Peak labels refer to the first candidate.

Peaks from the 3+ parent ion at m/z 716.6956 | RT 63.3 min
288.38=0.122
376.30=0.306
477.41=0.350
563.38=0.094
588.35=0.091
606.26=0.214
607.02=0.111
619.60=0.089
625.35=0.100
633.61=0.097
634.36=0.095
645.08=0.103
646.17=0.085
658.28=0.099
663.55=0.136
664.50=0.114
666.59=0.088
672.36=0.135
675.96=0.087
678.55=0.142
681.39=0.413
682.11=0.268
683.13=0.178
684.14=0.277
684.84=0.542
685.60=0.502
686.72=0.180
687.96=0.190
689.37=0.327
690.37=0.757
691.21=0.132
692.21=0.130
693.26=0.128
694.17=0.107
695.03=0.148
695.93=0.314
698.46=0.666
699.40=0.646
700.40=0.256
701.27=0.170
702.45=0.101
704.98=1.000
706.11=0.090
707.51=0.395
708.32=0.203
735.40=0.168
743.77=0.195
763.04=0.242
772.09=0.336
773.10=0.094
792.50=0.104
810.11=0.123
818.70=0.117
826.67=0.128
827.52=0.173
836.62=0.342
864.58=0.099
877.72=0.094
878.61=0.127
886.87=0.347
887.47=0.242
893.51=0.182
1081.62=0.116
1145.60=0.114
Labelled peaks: 376.30 = y1 +K(+229.16) | 477.41 = y2 +T | 606.26 = y3 +E | 735.40 = y4 +E | 792.50 = b6 | 893.51 = b7 +T | 707.51 = b12++ | 772.09 = b13++ +E | 836.62 = b14++ +E | 886.87 = b15++ +T | 588.35 = y3-H2O | 864.58 = y5-H2O | 698.46 = b12-H2O++ | 763.04 = b13-H2O++ | 827.52 = b14-H2O++
Likeliest peptide: (+229.16)-TVSTSSTSGNDFEETK(+229.16)
Certainty: 0.90
Modified residues: a TMT 6/10/11-plex tag on the N-terminus and a TMT 6/10/11-plex tag on K16 | Formula: C84[13C]8H148N20[15N]2O36 | Calculated mass: 2147.0636 Da | Protein: Protein Shroom3 (SHROOM3, Q8TF72) | Observed mass: 2147.065 Da | Order not fixed by the main ion series: T1-S6, S8-F12

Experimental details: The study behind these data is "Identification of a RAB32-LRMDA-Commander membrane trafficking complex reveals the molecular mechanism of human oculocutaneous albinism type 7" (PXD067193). Sample organism: Homo sapiens. Digestion protease: trypsin. Fragmentation | CID. Fragment tolerance: 0.5 m/z.